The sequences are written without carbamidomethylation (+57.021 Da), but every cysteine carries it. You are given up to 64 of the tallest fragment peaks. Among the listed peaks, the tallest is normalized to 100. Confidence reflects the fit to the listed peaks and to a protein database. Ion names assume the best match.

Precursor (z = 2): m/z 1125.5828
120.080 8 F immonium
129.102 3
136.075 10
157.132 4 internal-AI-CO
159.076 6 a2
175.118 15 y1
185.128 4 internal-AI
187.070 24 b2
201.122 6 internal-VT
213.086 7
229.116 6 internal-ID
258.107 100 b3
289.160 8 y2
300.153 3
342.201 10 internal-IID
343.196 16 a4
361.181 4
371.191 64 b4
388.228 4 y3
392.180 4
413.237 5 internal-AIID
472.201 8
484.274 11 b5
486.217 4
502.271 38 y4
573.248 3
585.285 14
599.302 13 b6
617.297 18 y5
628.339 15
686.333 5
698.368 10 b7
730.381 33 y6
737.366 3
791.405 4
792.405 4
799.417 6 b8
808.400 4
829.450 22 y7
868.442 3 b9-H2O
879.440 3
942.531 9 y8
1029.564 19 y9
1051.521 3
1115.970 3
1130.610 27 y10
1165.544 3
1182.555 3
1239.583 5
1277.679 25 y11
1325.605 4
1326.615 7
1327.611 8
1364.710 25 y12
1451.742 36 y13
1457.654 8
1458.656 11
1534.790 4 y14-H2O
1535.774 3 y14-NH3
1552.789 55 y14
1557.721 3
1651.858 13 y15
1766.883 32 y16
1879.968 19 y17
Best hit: DAAIIDVTSSFTSLVLDNVNR
Confidence: confident, 99%
Theoretical neutral mass: 2249.1539 Da
Mass error: -1.3 ppm
Backbone bonds with an ion: 19 of 20
Order taken from the database: D1-A2

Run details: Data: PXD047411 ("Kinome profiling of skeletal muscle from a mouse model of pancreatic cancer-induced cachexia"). Sample source (organism): Mus musculus. The study examines how pancreatic cancer-induced cachexia changes the active kinome of skeletal muscle. Mice received orthotopic pancreatic cancer cells or a sham surgery. Quadriceps muscle was collected when tumour-bearing mice showed cachexia and was profiled by kinase inhibitor bead enrichment and LC-MS/MS. Conditions of this sample: strain: C57BL/6J; material: quadriceps muscle; extract: multiplexed kinase inhibitor bead enrichment. Enzymatic digestion was performed using trypsin. Spectra were acquired by HCD fragmentation; the instrument was Q Exactive HF.